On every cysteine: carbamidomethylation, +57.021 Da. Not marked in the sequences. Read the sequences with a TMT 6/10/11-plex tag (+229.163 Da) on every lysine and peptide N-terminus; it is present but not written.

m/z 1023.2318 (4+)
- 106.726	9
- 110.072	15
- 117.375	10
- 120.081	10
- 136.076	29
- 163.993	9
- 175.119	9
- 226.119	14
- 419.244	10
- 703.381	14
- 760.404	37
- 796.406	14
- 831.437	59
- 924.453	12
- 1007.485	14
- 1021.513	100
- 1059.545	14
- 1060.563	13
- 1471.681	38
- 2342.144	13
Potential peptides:
#1 EGSSIGAIDSNLDWSHNFTNMLGYTEPQFTELMR [0.90]
Calculated mass: 4088.9087 Da | Precursor error: -2.6 ppm | Share of listed intensity explained: 85% | Bonds covered: 10 of 33 | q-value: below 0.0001 | From protein: Citrate synthase, mitochondrial (cs, Q7ZVY5) | Protein's organism: Danio rerio | Residues whose order the peaks leave open: E1-I5, I8-D9, S10-L22, G23-E26, F29-E31, L32-M33
Peak labels:
175.119: y1
419.244: y3
796.406: y6
924.453: y7
1021.513: y8
1471.681: y12
703.381: b5
760.404: b6
831.437: b7
1059.545: b9
226.119: int(PQ)
110.072: immonium H
120.081: immonium F
136.076: immonium Y

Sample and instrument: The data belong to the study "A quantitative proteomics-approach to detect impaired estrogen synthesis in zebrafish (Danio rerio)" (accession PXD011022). The biological source of the sample is Danio rerio. Conditions of this sample: material: testis; time: 21 days exposure. For digestion, trypsin was used. Spectrometer: Q Exactive.